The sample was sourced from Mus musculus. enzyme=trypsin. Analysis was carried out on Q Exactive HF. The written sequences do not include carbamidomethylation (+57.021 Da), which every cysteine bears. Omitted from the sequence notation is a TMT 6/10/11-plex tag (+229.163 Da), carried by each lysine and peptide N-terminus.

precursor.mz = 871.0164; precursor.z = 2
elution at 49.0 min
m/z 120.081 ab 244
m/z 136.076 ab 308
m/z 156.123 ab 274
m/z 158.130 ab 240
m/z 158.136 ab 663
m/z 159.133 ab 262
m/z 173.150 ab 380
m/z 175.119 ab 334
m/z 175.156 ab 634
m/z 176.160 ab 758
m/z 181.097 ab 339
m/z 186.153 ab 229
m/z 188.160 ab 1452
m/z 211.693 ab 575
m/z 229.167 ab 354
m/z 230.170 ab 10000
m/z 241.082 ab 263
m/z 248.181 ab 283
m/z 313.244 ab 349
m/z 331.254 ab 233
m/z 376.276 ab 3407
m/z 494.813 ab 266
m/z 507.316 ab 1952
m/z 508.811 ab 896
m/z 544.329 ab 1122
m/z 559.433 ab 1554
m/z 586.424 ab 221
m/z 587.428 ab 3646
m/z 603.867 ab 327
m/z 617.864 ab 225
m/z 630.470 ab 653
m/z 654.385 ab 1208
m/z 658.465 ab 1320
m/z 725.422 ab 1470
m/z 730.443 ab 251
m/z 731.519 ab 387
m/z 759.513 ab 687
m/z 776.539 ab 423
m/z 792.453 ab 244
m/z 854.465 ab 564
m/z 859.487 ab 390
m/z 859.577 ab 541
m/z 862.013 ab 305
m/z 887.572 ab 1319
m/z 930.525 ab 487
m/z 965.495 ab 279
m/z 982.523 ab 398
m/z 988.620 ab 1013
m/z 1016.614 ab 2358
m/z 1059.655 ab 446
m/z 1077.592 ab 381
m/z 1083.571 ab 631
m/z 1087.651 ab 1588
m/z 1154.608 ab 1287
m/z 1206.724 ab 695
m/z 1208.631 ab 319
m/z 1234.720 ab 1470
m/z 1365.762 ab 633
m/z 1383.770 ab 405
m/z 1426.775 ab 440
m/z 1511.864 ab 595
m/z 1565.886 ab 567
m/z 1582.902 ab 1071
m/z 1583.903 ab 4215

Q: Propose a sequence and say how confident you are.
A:
* KATQEAFMK	99%

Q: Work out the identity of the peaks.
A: immonium F 120.081, whole tag 230.170, y1+ 376.276, y2+ 507.316, b5++ 508.811, b6++ 544.329, a1+ 559.433, b1+ 587.428, b7++ 617.864, a2+ 630.470, y3+ 654.385, b2+ 658.465, y4+ 725.422, a3+ 731.519, b3+ 759.513, y5+ 854.465, a4+ 859.577, precursor-H2O++ 862.013, b4+ 887.572, y6-NH3+ 965.495, y6+ 982.523, a5+ 988.620, b5+ 1016.614, a6+ 1059.655, y7+ 1083.571, b6+ 1087.651, y8+ 1154.608, a7+ 1206.724, b7+ 1234.720, b8+ 1365.762

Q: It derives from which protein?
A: Fructose-bisphosphate aldolase B (Aldob, Q91Y97), residues 322 to 330.

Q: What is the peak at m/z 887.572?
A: The peak at m/z 887.572 comes from b4+, that is, the first 4 residues (KATQ), charge 1+.

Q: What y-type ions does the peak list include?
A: y1, y2, y3, y4, y5, y6, y7 and y8.